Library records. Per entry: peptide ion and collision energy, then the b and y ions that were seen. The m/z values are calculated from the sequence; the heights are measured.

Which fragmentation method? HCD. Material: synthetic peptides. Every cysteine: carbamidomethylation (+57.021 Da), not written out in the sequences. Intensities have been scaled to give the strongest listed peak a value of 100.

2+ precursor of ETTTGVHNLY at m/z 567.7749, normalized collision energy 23
[182.081,100%] y1
[231.098,26%] b2
[295.165,11%] y2
[332.145,3%] b3
[402.206,10%] y7^2
[409.208,3%] y3
[420.696,2%] b8^2
[433.193,2%] b4
[452.730,22%] y8^2
[477.238,19%] b9^2
[503.254,5%] y9^2
[546.267,30%] y4
[589.283,2%] b6
[645.336,11%] y5
[702.357,72%] y6
[726.342,2%] b7
[803.405,47%] y7
[840.385,7%] b8
[904.452,68%] y8
[953.469,31%] b9
[1005.500,4%] y9

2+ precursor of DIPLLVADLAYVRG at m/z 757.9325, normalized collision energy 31
[229.118,10%] b2
[232.140,10%] y2
[326.171,22%] b3
[331.209,8%] y3
[439.255,27%] b4
[494.272,21%] y4
[552.339,15%] b5
[565.309,23%] y5
[643.877,59%] y12^2
[651.408,5%] b6
[678.393,30%] y6
[722.445,3%] b7
[793.420,39%] y7
[837.472,3%] b8
[864.457,100%] y8
[950.556,2%] b9
[963.526,96%] y9
[1021.593,1%] b10
[1076.610,61%] y10
[1189.694,14%] y11
[1286.747,21%] y12

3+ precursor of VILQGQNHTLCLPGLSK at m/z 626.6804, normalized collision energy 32
[147.113,41%] y1
[213.160,59%] b2
[234.145,30%] y2
[347.229,7%] y3
[404.250,8%] y4
[501.303,71%] y5
[563.308,10%] y10^2
[684.359,7%] y12^2
[712.869,63%] y13^2
[774.418,14%] y7
[776.899,17%] y14^2
[833.441,100%] y15^2
[887.502,11%] y8
[889.983,10%] y16^2
[988.550,13%] y9
[1424.731,8%] y13

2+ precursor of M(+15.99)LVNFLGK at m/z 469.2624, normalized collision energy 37
[147.113,28%] y1
[204.134,100%] y2
[261.127,21%] b2
[317.218,49%] y3
[360.195,17%] b3
[464.287,25%] y4
[578.330,36%] y5
[621.307,3%] b5
[677.398,33%] y6
[790.482,6%] y7

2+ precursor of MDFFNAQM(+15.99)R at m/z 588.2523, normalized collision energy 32
[175.119,10%] y1
[247.075,100%] b2
[318.150,1%] y5^2
[322.154,10%] y2
[391.684,5%] y6^2
[394.143,39%] b3
[450.213,23%] y3
[465.219,3%] y7^2
[521.250,34%] y4
[541.212,1%] b4
[635.293,76%] y5
[655.254,1%] b5
[726.292,1%] b6
[782.361,44%] y6
[929.430,19%] y7
[1044.457,15%] y8

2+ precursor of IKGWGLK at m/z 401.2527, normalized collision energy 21
[147.113,6%] y1
[242.186,13%] b2
[260.197,1%] y2
[299.208,1%] b3
[317.218,3%] y3
[344.711,29%] y6^2
[485.287,1%] b4
[503.298,2%] y4
[542.309,3%] b5
[560.319,100%] y5
[655.393,5%] b6
[688.414,35%] y6

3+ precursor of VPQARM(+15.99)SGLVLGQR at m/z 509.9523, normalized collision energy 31
[175.119,11%] y1
[197.128,10%] b2
[237.145,7%] y4^2
[286.679,6%] y5^2
[303.178,2%] y2
[360.199,61%] y3
[422.211,6%] b8^2
[473.283,98%] y4
[478.753,24%] b9^2
[528.287,3%] b10^2
[566.816,3%] y10^2
[572.352,52%] y5
[602.335,45%] y11^2
[613.340,4%] b12^2
[666.364,86%] y12^2
[714.891,100%] y13^2
[742.457,4%] y7
[829.489,5%] y8
[843.414,3%] b8
[956.498,16%] b9
[1055.567,3%] b10

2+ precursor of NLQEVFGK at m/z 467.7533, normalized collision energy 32
[147.113,16%] y1
[204.134,49%] y2
[228.134,27%] b2
[351.203,100%] y3
[356.193,10%] b3
[450.271,35%] y4
[485.235,6%] b4
[579.314,55%] y5
[707.372,82%] y6
[820.456,9%] y7

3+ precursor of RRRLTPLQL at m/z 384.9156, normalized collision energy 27
[132.102,26%] y1
[157.108,2%] b2^2
[373.245,3%] y3
[390.751,12%] b6^2
[447.293,100%] b7^2
[511.323,48%] b8^2

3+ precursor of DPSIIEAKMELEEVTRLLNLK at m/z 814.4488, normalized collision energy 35
[147.113,97%] y1
[213.087,30%] b2
[244.166,13%] y4^2
[260.197,43%] y2
[300.119,65%] b3
[374.240,20%] y3
[413.203,29%] b4
[526.287,21%] b5
[728.922,15%] y12^2
[858.490,25%] y14^2
[894.008,24%] y15^2
[958.530,78%] y16^2
[1015.072,100%] y17^2
[1091.575,31%] b19^2
[1115.130,17%] y19^2

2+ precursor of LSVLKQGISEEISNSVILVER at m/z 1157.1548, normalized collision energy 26
[175.119,22%] y1
[300.192,47%] b3
[304.162,28%] y2
[403.230,21%] y3
[413.276,30%] b4
[629.398,21%] y5
[669.429,51%] b6
[839.535,33%] b8
[926.567,20%] b9
[951.021,62%] y17^2
[1007.563,67%] y18^2
[1016.573,59%] y9
[1055.609,22%] b10
[1129.658,28%] y10
[1297.736,26%] b12
[1387.743,39%] y12
[1474.775,100%] y13
[1498.811,19%] b14
[1644.880,98%] y15
[1772.939,93%] y16
[1797.996,24%] b17
[1901.034,24%] y17

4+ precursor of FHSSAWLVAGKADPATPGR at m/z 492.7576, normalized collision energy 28
[165.100,19%] y3^2
[175.119,21%] y1
[232.140,15%] y2
[285.135,21%] b2
[299.669,5%] y6^2
[329.193,94%] y3
[358.661,9%] b6^2
[380.544,5%] y12^3
[392.701,7%] y8^2
[415.203,15%] b7^2
[430.241,41%] y4
[456.749,10%] y9^2
[464.737,10%] b8^2
[480.265,6%] y14^3
[485.259,34%] y10^2
[501.278,8%] y5
[520.778,100%] y11^2
[530.236,34%] b5
[532.955,8%] y16^3
[570.312,88%] y12^2
[598.331,53%] y6
[626.854,16%] y13^2
[685.846,32%] b13^2
[713.358,16%] y7
[716.315,66%] b6
[769.891,17%] b15^2
[784.395,18%] y8
[829.399,44%] b7

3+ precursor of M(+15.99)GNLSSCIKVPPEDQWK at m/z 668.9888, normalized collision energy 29
[147.113,26%] y1
[205.064,18%] b2
[319.107,13%] b3
[432.191,6%] b4
[450.217,41%] y7^2
[563.798,6%] y9^2
[700.356,6%] y11^2
[743.872,8%] y12^2
[787.388,22%] y13^2
[802.373,17%] y6
[843.930,18%] y14^2
[899.426,100%] y7
[900.951,14%] y15^2
[929.462,11%] y16^2
[998.494,10%] y8
[1007.465,7%] b9
[1126.589,7%] y9